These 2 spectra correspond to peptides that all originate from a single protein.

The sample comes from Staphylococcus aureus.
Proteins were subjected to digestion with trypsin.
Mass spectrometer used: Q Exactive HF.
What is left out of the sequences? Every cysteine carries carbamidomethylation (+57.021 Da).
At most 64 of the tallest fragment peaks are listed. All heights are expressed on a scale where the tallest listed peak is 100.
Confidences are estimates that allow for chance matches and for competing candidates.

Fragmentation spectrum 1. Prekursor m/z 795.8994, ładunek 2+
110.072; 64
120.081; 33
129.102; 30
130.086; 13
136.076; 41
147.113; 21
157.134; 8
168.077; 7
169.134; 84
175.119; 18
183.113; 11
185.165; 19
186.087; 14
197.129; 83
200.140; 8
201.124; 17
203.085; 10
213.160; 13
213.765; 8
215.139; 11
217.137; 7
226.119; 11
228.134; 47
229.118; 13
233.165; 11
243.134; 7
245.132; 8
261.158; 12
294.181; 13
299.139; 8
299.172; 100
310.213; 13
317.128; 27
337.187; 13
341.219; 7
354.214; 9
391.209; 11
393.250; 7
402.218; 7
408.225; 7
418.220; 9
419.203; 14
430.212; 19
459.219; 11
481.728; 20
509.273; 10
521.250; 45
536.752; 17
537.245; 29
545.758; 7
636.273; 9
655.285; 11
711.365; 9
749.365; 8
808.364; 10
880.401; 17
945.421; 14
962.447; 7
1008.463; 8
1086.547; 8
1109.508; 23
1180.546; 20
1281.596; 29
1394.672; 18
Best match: PVITATQMLDSMQR
Assignment confidence: near certain
Peaks accounted for:
110.072; 64 <n/a>
120.081; 33 <n/a>
129.102; 30 <n/a>
130.086; 13 <n/a>
136.076; 41 <n/a>
147.113; 21 <n/a>
157.134; 8 <n/a>
168.077; 7 <n/a>
169.134; 84 <a2>
175.119; 18 <y1>
183.113; 11 <n/a>
185.165; 19 <n/a>
186.087; 14 <n/a>
197.129; 83 <b2>
200.140; 8 <n/a>
201.124; 17 <n/a>
203.085; 10 <n/a>
213.160; 13 <n/a>
213.765; 8 <n/a>
215.139; 11 <n/a>
217.137; 7 <n/a>
226.119; 11 <n/a>
228.134; 47 <n/a>
229.118; 13 <n/a>
233.165; 11 <n/a>
243.134; 7 <n/a>
245.132; 8 <n/a>
261.158; 12 <n/a>
294.181; 13 <n/a>
299.139; 8 <n/a>
299.172; 100 <n/a>
310.213; 13 <b3>
317.128; 27 <n/a>
337.187; 13 <n/a>
341.219; 7 <n/a>
354.214; 9 <n/a>
391.209; 11 <n/a>
393.250; 7 <b4-H2O>
402.218; 7 <n/a>
408.225; 7 <n/a>
418.220; 9 <n/a>
419.203; 14 <n/a>
430.212; 19 <n/a>
459.219; 11 <n/a>
481.728; 20 <n/a>
509.273; 10 <n/a>
521.250; 45 <y4>
536.752; 17 <n/a>
537.245; 29 <n/a>
545.758; 7 <n/a>
636.273; 9 <y5>
655.285; 11 <n/a>
711.365; 9 <n/a>
749.365; 8 <y6>
808.364; 10 <n/a>
880.401; 17 <y7>
945.421; 14 <n/a>
962.447; 7 <n/a>
1008.463; 8 <y8>
1086.547; 8 <n/a>
1109.508; 23 <y9>
1180.546; 20 <y10>
1281.596; 29 <y11>
1394.672; 18 <y12>

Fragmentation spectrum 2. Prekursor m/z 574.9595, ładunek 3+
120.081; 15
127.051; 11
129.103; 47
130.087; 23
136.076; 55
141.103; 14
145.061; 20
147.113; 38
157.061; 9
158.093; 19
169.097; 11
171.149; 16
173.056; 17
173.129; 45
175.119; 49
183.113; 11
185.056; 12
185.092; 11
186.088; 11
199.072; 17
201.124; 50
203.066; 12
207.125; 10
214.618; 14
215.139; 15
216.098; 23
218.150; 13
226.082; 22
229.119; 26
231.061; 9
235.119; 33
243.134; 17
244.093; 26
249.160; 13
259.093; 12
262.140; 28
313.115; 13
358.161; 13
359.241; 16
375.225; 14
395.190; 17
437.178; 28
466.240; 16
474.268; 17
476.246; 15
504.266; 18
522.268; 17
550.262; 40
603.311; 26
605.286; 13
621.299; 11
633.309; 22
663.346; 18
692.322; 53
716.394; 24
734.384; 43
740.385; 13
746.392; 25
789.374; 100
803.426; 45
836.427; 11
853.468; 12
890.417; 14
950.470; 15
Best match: PHSDIIAVTPSEETAR
Assignment confidence: near certain
Peaks accounted for:
120.081; 15 <n/a>
127.051; 11 <n/a>
129.103; 47 <n/a>
130.087; 23 <n/a>
136.076; 55 <n/a>
141.103; 14 <n/a>
145.061; 20 <n/a>
147.113; 38 <n/a>
157.061; 9 <n/a>
158.093; 19 <y1-NH3>
169.097; 11 <n/a>
171.149; 16 <n/a>
173.056; 17 <n/a>
173.129; 45 <n/a>
175.119; 49 <y1>
183.113; 11 <n/a>
185.056; 12 <n/a>
185.092; 11 <n/a>
186.088; 11 <n/a>
199.072; 17 <n/a>
201.124; 50 <n/a>
203.066; 12 <n/a>
207.125; 10 <a2>
214.618; 14 <n/a>
215.139; 15 <n/a>
216.098; 23 <n/a>
218.150; 13 <n/a>
226.082; 22 <n/a>
229.119; 26 <n/a>
231.061; 9 <n/a>
235.119; 33 <b2>
243.134; 17 <n/a>
244.093; 26 <n/a>
249.160; 13 <n/a>
259.093; 12 <n/a>
262.140; 28 <n/a>
313.115; 13 <n/a>
358.161; 13 <n/a>
359.241; 16 <n/a>
375.225; 14 <n/a>
395.190; 17 <y7++>
437.178; 28 <b4>
466.240; 16 <n/a>
474.268; 17 <n/a>
476.246; 15 <y4>
504.266; 18 <n/a>
522.268; 17 <a5>
550.262; 40 <b5>
603.311; 26 <n/a>
605.286; 13 <y5>
621.299; 11 <n/a>
633.309; 22 <n/a>
663.346; 18 <b6>
692.322; 53 <y6>
716.394; 24 <n/a>
734.384; 43 <b7>
740.385; 13 <n/a>
746.392; 25 <n/a>
789.374; 100 <y7>
803.426; 45 <n/a>
836.427; 11 <n/a>
853.468; 12 <n/a>
890.417; 14 <y8>
950.470; 15 <n/a>

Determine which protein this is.
Pyruvate kinase (pyk, Q99TG5).

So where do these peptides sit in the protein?
PVITATQMLDSMQR (272-285), PHSDIIAVTPSEETAR (393-408).

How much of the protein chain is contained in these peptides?
In residues: 30 of 585, or 5%.